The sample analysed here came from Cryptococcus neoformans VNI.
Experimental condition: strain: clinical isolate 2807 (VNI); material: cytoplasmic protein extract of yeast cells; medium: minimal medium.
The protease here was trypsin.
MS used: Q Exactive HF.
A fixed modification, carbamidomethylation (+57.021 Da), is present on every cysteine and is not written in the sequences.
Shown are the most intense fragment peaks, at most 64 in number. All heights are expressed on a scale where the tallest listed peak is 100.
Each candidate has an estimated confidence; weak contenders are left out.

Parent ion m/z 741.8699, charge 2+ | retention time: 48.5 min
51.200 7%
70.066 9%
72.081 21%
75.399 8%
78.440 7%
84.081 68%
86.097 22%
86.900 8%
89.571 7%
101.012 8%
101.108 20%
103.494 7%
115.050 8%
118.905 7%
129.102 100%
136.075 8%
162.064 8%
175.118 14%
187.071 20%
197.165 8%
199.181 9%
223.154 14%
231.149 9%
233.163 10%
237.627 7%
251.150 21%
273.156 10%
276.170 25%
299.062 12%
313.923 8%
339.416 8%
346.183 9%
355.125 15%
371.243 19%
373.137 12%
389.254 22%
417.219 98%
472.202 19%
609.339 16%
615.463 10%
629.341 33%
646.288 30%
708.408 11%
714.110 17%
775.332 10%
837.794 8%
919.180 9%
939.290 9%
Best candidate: KFIGYVEGGDAGNR [0.99]
Chemical formula: C65H99N19O21; Theoretical neutral mass: 1481.7263 Da; Error: -0.7 ppm; Share of listed intensity explained: 47%; Cleavages seen: 8 of 13; Organism: Cryptococcus neoformans; Observed mass: 1481.725 Da; Order not fixed by the main ion series: K1-F2, G4-Y5, G8-D10, G12-N13
Peaks accounted for:
51.200 7% "?"
70.066 9% "?"
72.081 21% "V immonium"
75.399 8% "?"
78.440 7% "?"
84.081 68% "K-NH3 immonium"
86.097 22% "L/I immonium"
86.900 8% "?"
89.571 7% "?"
101.012 8% "?"
101.108 20% "a1"
103.494 7% "?"
115.050 8% "?"
118.905 7% "?"
129.102 100% "?"
136.075 8% "Y immonium"
162.064 8% "?"
175.118 14% "y1"
187.071 20% "?"
197.165 8% "?"
199.181 9% "?"
223.154 14% "?"
231.149 9% "?"
233.163 10% "?"
237.627 7% "?"
251.150 21% "?"
273.156 10% "?"
276.170 25% "b2"
299.062 12% "?"
313.923 8% "?"
339.416 8% "?"
346.183 9% "y3"
355.125 15% "?"
371.243 19% "b3-H2O"
373.137 12% "?"
389.254 22% "b3"
417.219 98% "y4"
472.202 19% "?"
609.339 16% "b5"
615.463 10% "?"
629.341 33% "?"
646.288 30% "y7"
708.408 11% "b6"
714.110 17% "?"
775.332 10% "y8"
837.794 8% "?"
919.180 9% "?"
939.290 9% "?"